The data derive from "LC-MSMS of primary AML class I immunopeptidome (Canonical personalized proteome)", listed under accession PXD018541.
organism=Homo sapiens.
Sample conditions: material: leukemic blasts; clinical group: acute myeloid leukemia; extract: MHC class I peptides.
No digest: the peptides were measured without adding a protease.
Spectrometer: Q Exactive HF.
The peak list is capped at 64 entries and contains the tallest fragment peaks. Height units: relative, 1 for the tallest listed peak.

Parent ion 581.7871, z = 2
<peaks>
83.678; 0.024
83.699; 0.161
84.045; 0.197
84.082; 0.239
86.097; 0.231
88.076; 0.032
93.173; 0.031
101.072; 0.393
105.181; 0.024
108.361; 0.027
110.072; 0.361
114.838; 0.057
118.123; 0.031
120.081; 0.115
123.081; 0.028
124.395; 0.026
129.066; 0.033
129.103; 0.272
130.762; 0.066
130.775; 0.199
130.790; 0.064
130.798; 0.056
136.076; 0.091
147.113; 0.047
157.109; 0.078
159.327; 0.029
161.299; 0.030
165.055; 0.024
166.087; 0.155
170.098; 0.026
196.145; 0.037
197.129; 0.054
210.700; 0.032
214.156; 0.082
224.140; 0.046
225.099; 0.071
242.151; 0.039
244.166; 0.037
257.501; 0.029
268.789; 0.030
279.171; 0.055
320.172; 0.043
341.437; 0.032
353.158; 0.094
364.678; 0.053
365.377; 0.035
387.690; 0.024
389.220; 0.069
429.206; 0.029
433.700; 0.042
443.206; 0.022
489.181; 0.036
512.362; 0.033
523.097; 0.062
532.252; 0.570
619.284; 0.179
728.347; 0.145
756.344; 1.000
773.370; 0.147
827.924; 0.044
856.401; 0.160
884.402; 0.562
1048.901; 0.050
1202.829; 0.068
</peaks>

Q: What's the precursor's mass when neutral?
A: Neutral mass = 2 × (m/z − 1.00728) = 1161.560 Da.

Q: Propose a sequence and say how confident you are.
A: RYPDSHQLF - 0.99

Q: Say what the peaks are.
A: 166.087 is y1, 279.171 is y2, 320.172 is b2, 532.252 is b4, 619.284 is b5, 756.344 is b6, 884.402 is b7, 389.220 is y3-18, 433.700 is b7-18^2, 728.347 is a6, 214.156 is int QL-28, 225.099 is int SH, 242.151 is int QL, 353.158 is int SHQ, 84.045 is immonium Q-17, 86.097 is immonium L/I, 101.072 is immonium Q, 110.072 is immonium H, 120.081 is immonium F, 136.076 is immonium Y

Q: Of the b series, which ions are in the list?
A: b2, b4, b5, b6 and b7.

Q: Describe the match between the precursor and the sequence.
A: Theoretical m/z 581.7856; mass error +2.5 ppm.